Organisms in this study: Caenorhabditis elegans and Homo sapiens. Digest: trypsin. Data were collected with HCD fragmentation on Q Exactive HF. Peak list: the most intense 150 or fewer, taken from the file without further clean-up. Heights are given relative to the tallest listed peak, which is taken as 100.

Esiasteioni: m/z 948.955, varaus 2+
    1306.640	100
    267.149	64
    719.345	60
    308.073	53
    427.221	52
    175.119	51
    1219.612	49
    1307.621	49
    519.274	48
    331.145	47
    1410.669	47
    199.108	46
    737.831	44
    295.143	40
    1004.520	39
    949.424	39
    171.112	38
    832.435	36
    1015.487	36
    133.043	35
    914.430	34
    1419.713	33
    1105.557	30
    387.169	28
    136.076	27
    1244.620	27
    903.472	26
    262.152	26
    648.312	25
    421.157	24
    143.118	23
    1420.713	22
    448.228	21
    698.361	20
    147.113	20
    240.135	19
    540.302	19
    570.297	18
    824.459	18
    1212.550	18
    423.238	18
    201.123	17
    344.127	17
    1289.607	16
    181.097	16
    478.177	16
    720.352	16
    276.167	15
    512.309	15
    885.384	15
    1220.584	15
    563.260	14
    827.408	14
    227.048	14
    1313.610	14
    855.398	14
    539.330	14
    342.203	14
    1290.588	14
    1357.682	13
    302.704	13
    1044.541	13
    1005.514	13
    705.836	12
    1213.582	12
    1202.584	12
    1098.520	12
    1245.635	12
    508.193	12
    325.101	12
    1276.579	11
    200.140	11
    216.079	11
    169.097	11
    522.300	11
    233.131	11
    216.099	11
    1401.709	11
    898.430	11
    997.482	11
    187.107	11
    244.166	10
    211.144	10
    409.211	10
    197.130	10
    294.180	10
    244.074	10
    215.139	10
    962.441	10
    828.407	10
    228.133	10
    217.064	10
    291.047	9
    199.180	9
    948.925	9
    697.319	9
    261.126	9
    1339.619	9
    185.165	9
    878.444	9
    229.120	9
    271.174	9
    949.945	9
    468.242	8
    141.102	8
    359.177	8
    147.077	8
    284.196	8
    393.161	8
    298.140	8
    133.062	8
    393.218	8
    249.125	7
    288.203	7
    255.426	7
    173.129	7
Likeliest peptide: AVC[Carbamidomethyl]M[Oxidation]LSNTTAIAEAWSR (0.99)
Explained intensity: 37%
Bonds covered: 15 of 16
Precursor neutral mass: 1895.895 Da
Matched peaks:
| m/z | ion |
|---|---|
| 175.12 | y(1) |
| 262.15 | y(2) |
| 448.23 | y(3) |
| 519.27 | y(4) |
| 648.31 | y(5) |
| 719.35 | y(6) |
| 832.44 | y(7) |
| 903.47 | y(8) |
| 1004.52 | y(9) |
| 1105.56 | y(10) |
| 1219.61 | y(11) |
| 1306.64 | y(12) |
| 1419.71 | y(13) |
| 171.11 | b(2) |
| 331.15 | b(3) |
| 478.18 | b(4) |
| 1202.58 | y(11)-NH3 |
| 1289.61 | y(12)-NH3 |
| 1401.71 | y(13)-H2O |
| 855.40 | y(15)-NH3^2 |
| 143.12 | a(2) |
| 387.17 | internal-EAW |
| 421.16 | internal-C[Carbamidomethyl]M[Oxidation]L |
| 508.19 | internal-C[Carbamidomethyl]M[Oxidation]LS |
| 133.04 | immonium C(cam) |
| 720.35 | y(6)+i |
| 1420.71 | y(13)+i |
Likely co-fragmented peptide: FFEPTNM[Oxidation]TSEQFFTR [z=2] - y(2) 276.17, b(2) 295.14, y(3) 423.24, y(5) 698.36, y(6) 827.41, y(8) 1015.49